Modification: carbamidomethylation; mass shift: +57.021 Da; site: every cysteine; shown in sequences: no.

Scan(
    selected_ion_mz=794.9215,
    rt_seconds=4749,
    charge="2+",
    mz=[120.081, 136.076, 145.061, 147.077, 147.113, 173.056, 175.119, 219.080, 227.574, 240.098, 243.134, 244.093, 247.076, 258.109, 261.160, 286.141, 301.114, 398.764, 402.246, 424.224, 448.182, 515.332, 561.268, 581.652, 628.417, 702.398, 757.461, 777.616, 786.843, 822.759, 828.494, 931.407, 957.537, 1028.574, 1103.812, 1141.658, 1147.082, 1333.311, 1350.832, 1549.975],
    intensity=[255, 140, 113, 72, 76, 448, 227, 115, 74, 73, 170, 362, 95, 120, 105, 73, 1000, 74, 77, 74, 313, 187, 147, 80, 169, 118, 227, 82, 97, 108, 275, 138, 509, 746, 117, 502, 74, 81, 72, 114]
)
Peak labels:
175.12 y1 +R
402.25 y3 +NL
515.33 y4 +L
628.42 y5 +L
757.46 y6 +E
828.49 y7 +A
957.54 y8 +E
1028.57 y9 +A
1141.66 y10 +L
173.06 b1 +[Carbamyl]-E
244.09 b2 +A
301.11 b3 +G
448.18 b4 +F
561.27 b5 +L
145.06 a1
243.13 int(EL)
261.16 int(FL)
120.08 imm(F)
Peptide: [Carbamyl]-EAGFLAEAELLNLR (prob. 99%)
Precursor error: +1.7 ppm; Explained intensity: 74%; Backbone bonds with an ion: 12 of 13; Species: Homo sapiens; Neutral mass: 1587.828 Da

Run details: The sample analysed here came from Homo sapiens. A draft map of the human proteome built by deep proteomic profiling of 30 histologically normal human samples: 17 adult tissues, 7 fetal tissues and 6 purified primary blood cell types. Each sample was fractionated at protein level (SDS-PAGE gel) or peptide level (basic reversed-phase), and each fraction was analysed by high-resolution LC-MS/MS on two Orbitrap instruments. Conditions of this sample: clinical group: histologically normal; time: adult; material: monocytes; extract: basic reversed-phase peptide fractionation; method: basic reversed-phase fractionation, LTQ Orbitrap Elite; fraction: 15. Fragmentation type: HCD.